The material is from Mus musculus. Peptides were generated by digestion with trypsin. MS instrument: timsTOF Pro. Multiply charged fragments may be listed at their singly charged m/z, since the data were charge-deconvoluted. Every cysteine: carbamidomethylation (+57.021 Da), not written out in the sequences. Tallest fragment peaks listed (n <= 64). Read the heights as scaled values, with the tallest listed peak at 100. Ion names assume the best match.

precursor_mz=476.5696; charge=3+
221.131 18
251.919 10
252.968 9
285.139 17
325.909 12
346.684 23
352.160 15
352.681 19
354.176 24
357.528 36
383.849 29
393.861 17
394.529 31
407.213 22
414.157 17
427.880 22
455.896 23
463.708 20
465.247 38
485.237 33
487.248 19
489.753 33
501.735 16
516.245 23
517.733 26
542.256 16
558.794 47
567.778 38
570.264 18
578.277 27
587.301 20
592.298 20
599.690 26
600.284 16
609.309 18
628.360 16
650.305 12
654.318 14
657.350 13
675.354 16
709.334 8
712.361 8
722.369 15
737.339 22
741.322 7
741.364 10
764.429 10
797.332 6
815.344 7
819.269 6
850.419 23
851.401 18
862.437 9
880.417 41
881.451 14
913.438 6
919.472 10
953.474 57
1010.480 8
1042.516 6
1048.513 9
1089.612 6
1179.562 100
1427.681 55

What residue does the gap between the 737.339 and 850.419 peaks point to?
The step is 113.080; leucine or isoleucine (L/I) has residue mass 113.084 and matches it.

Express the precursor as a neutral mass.
Taking the proton mass 1.00728 off the m/z and then multiplying by 3 gives 1426.687 Da.

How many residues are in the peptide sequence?
Peptide length = 11 residues.

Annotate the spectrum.
a2 at 221.13, internal HVD at 352.16, y9^3 at 393.86, internal VDHI at 465.25, b8-H2O^2 at 485.24, b9^2 at 567.78, y4 at 578.28, b5 at 600.28, b6 at 737.34, b7 at 850.42, y8 at 1042.52

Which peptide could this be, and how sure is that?
FTHVDHIHFM(+15.99)K
Match probability: 0.98